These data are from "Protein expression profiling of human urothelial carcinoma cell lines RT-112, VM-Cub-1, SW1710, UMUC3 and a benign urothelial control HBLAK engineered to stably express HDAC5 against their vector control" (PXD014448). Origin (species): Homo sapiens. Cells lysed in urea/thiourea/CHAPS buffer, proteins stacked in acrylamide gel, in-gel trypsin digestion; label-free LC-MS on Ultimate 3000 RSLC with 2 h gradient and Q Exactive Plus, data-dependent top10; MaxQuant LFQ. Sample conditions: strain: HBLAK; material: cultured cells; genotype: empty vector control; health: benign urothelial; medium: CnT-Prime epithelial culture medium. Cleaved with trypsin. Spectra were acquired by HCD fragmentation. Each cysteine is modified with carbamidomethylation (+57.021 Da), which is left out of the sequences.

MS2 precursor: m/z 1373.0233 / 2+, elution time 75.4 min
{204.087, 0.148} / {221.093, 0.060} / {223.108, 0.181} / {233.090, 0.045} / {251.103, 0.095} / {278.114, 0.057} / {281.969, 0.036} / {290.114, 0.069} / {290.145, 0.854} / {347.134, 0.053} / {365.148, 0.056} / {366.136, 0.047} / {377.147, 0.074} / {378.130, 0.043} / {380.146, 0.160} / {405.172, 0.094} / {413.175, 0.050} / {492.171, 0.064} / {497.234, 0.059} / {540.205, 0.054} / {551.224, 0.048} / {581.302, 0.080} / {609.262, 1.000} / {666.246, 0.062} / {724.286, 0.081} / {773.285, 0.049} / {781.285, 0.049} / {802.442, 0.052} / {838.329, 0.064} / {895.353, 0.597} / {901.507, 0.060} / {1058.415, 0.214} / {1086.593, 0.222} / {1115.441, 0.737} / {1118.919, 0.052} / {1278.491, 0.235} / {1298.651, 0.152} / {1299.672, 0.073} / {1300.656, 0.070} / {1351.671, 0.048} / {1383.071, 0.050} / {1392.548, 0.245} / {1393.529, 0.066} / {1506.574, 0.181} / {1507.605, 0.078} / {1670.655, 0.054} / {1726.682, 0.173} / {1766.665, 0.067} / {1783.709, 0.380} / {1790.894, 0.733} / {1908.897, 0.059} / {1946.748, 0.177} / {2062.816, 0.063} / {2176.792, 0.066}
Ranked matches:
#1 GSYGGFDDYGGYNNYGYGNDGFDDR | 0.99
PTMs: none; Formula: C120H149N31O45; Theoretical neutral mass: 2744.0324 Da; Precursor mass error: -0.1 ppm; Intensity explained: 70%; Bond coverage: 16 of 24; Protein: Isoform 2 of Heterogeneous nuclear ribonucleoprotein H3 (HNRNPH3, P31942-2); Taxon: Homo sapiens; Precursor neutral mass: 2744.032 Da
Peak assignments: 221.093 (int YG) | 223.108 (int SY-28) | 233.090 (int SY-18) | 251.103 (int SY) | 278.114 (int YN) | 290.114 (b3-18) | 290.145 (y2) | 347.134 (b4-18) | 365.148 (b4) | 377.147 (int GGFD) | 378.130 (int FDD) | 405.172 (y3) | 551.224 (b6-18) | 609.262 (y5) | 666.246 (b7-18) | 724.286 (y6) | 781.285 (b8-18) | 838.329 (y7) | 895.353 (y8) | 1058.415 (y9) | 1115.441 (y10) | 1278.491 (y11) | 1392.548 (y12) | 1506.574 (y13) | 1726.682 (y15) | 1766.665 (y16-17) | 1783.709 (y16) | 1946.748 (y17) | 2176.792 (y19)